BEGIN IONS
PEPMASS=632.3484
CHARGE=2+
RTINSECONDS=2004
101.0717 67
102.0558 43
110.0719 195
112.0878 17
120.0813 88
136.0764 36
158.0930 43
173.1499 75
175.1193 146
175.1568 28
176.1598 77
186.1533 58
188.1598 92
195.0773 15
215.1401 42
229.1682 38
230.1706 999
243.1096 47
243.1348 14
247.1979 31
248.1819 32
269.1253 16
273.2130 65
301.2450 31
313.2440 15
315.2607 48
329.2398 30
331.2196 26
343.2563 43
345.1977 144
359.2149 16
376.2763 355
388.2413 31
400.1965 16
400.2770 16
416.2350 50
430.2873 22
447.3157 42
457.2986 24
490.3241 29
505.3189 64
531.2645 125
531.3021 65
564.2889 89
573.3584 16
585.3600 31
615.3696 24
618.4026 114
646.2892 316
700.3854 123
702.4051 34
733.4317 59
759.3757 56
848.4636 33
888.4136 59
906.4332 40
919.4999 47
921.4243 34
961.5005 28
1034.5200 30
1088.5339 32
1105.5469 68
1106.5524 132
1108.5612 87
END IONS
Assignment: (tmt)-DADDLEK(tmt) (firm)
Modifications: a TMT 6/10/11-plex tag on the N-terminus and a TMT 6/10/11-plex tag on K7; Mass error: +4.9 ppm; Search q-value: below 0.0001; Measured neutral mass: 1262.682 Da; Order not fixed by the main ion series: none
Fragment assignments:
- y1, 376.28
- y2, 505.32
- y3, 618.40
- y4, 733.43
- y5, 848.46
- y6, 919.50
- b1, 345.20
- b2, 416.24
- b3, 531.26
- b4, 646.29
- b5, 759.38
- b6, 888.41
- a2, 388.24
- immonium E, 102.06
- whole tag, 230.17

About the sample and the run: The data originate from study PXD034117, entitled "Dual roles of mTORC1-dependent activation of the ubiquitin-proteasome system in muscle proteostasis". Species: Mus musculus. Sample details: material: skeletal muscle. The proteins were cleaved with trypsin. Measured on Q Exactive HF.